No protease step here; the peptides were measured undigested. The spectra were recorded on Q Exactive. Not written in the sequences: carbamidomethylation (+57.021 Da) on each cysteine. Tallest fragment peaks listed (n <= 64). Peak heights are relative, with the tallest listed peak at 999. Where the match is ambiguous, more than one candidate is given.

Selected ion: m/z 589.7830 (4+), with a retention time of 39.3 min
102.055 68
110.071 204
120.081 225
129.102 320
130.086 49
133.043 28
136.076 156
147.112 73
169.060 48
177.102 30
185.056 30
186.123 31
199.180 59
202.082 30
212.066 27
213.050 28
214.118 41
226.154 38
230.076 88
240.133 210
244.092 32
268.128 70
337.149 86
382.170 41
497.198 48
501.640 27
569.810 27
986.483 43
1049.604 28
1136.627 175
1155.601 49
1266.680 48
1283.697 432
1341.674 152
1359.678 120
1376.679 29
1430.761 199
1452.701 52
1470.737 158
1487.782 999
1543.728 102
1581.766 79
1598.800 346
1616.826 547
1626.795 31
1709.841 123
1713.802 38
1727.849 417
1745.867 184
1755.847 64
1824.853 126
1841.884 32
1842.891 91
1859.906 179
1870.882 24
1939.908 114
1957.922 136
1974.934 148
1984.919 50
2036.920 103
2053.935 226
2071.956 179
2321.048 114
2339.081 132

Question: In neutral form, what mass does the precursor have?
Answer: Neutral mass = 4 × (m/z − 1.00728) = 2355.103 Da.

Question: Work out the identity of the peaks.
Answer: [(147.11, "y1 +K"), (1136.63, "y10"), (1283.70, "y11 +F"), (1430.76, "y12 +F"), (1487.78, "y13 +G"), (1616.83, "y14 +E"), (1745.87, "y15 +E"), (1859.91, "y16 +N"), (1974.93, "y17 +D"), (169.06, "b2 +(pyro)-QG"), (268.13, "b3 +V"), (382.17, "b4 +N"), (497.20, "b5 +D"), (129.10, "y1-H2O"), (130.09, "y1-NH3"), (1598.80, "y14-H2O"), (1727.85, "y15-H2O"), (1841.88, "y16-H2O"), (1842.89, "y16-NH3"), (1957.92, "y17-NH3"), (2071.96, "y18-NH3"), (240.13, "a3"), (186.12, "VN-CO internal"), (202.08, "ND-CO internal"), (214.12, "VN internal"), (230.08, "ND internal"), (244.09, "NE internal"), (102.06, "immonium E"), (110.07, "immonium H"), (120.08, "immonium F")]

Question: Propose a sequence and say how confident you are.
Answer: (pyro)-QGVNDNEEGFFSARGHRPLDK
Probability: 99%
Could also be: n/a